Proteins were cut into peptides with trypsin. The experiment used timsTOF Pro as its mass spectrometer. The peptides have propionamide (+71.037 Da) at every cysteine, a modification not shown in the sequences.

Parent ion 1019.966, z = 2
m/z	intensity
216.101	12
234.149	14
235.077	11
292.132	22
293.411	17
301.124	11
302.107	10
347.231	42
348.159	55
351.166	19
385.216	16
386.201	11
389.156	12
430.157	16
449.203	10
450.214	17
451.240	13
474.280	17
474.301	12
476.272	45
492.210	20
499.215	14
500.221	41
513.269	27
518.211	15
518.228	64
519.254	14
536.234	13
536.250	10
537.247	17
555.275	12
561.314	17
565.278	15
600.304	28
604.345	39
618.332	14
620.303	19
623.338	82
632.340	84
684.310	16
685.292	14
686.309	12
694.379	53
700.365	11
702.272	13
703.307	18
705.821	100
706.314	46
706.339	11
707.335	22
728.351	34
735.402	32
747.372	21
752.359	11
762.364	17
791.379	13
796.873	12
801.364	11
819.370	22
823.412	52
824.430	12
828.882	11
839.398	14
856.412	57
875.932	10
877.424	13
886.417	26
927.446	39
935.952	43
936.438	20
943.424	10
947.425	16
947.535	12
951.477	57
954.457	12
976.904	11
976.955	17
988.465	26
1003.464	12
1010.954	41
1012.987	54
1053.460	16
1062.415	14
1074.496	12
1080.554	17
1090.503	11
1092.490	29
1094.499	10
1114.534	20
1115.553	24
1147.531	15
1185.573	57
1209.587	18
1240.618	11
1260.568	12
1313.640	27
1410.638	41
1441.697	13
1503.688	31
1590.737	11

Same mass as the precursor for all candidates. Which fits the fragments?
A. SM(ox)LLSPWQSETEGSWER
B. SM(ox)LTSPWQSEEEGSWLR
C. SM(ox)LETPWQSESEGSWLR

Option B: SM(ox)LTSPWQSEEEGSWLR.

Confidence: 0.99
Annotation: 518.228 = b5-H2O | 348.159 = b3 | 1010.954 = precursor-H2O²⁺ | 1503.688 = y12 | 1092.490 = y9 | 819.370 = b7 | 747.372 = y6 | 474.280 = y3 | 561.314 = y4 | 947.425 = b8 | 618.332 = y5 | 536.234 = b5 | 791.379 = a7 | 1074.496 = y9-H2O | 1590.737 = y13 | 752.359 = y12²⁺ | 235.077 = b2 | 801.364 = b7-H2O | 449.203 = b4